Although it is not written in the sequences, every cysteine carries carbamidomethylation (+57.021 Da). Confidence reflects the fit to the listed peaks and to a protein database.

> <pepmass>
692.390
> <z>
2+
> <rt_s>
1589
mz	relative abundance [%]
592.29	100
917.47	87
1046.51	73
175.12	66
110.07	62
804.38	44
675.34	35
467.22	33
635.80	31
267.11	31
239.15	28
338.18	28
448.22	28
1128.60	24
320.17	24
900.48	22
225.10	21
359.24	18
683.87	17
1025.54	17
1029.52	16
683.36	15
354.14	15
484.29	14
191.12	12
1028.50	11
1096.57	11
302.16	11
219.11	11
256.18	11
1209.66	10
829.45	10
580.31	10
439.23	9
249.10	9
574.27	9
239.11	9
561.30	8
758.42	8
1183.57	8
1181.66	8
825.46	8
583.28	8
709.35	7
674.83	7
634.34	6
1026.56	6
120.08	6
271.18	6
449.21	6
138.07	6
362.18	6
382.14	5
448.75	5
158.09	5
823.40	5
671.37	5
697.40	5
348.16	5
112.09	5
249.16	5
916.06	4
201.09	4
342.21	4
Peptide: VRVEAAAQAEALR (99%)
Elemental formula: C58H102N20O19
Calculated mass: 1382.7630 Da
Share of listed intensity explained: 28%
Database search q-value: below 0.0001
From protein: Band 7 domain-containing protein (FRAAL0512, Q0RTB4)
Location: 270-282
Protein's organism: Frankia alni
Neutral mass: 1382.765 Da
Order not shown by the fragments: V1-R2
Ion assignments: 112.09: immonium R-NH3, 158.09: y1-NH3+, 175.12: y1+, 239.15: b2-NH3+, 256.18: b2+, 271.18: y2-NH3+, 342.21: y3-NH3+, 359.24: y3+, 448.75: b9++, 484.29: b4+, 634.34: y12-NH3++, 683.87: precursor-NH3++, 697.40: b7+, 758.42: y7+, 825.46: b8+, 829.45: y8+, 900.48: y9+, 1025.54: b10+, 1029.52: y10+, 1096.57: b11+, 1128.60: y11+, 1181.66: a12+, 1209.66: b12+
Likely co-fragmented peptide: LSHELENIGTDR/2 at m/z 692.34, with 338.18: b3+, 448.22: y4+, 467.22: b4+, 561.30: y5+, 580.31: b5+, 675.34: y6+, 709.35: b6+, 804.38: y7+, 823.40: b7+, 917.47: y8+, 1046.51: y9+, 1183.57: y10+

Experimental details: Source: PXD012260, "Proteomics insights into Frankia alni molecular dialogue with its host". Taxonomy: Frankia alni ACN14a. The sample: strain: ACN14a. Proteins were digested with trypsin. For these measurements the instrument was Q Exactive.